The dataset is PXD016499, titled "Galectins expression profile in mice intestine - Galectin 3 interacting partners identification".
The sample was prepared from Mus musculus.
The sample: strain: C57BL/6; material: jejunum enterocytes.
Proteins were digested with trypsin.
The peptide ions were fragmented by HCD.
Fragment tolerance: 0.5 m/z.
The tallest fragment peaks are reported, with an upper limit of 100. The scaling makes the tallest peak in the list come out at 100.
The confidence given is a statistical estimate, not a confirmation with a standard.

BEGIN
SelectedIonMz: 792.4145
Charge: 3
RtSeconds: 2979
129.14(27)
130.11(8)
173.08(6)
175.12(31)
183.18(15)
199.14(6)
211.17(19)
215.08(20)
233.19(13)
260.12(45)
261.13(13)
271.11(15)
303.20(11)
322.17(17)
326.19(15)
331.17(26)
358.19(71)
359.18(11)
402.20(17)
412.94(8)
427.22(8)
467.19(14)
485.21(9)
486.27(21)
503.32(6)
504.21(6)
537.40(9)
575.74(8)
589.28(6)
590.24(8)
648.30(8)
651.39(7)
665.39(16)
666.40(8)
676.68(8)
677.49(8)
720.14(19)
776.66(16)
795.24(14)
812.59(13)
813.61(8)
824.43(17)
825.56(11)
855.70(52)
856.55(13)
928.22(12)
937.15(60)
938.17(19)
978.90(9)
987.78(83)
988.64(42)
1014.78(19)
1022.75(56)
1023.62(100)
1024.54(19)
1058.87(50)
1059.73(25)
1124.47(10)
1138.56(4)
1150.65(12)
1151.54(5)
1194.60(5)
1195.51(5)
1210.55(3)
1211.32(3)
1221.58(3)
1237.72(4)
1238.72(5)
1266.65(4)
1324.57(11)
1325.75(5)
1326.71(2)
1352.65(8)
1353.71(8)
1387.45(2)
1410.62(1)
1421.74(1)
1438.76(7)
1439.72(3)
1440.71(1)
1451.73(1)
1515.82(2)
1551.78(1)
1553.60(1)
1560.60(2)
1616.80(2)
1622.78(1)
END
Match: GAMAATYSALNSSKPTPQLKPIE - 99%
PTMs: none
Elemental formula: C104H171N27O34S
Precursor error: +0.6 ppm
Backbone bonds with an ion: 14 of 22
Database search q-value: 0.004
Protein's organism: Mus musculus
Cleavage: one end was not made by the enzyme
Order taken from the database: G1-A2, S8-L10, N11-S12, P15-T16, P17-L19, I22-E23
What each peak is: y18^2+ = 987.78 | y3 = 358.19 | y17^2+ = 937.15 | y9 = 1022.75 | y16^2+ = 855.70 | y20^2+ = 1058.87 | b3 = 260.12 | b2 = 129.14 | b4 = 331.17 | y4 = 486.27 | y13^2+ = 720.14 | y7 or b9 = 824.43 | b5 = 402.20 | y14^2+ or b16^2+ = 776.66 | y2 = 261.13 | y17-H2O^2+ = 928.22 | y10 = 1150.65 | y3 13C = 359.18 | a4 = 303.20 | y21^2+ = 1124.47 | b6-H2O = 485.21 | y7^2+ or b9^2+ = 412.94 | b14 = 1353.71 | b7-H2O = 648.30 | b14^2+ = 677.49 | y13 = 1438.76 | b6 = 503.32 | y10 13C = 1151.54 | y11 = 1237.72 | b12 = 1138.56 | y13 13C = 1439.72 | b16 = 1551.78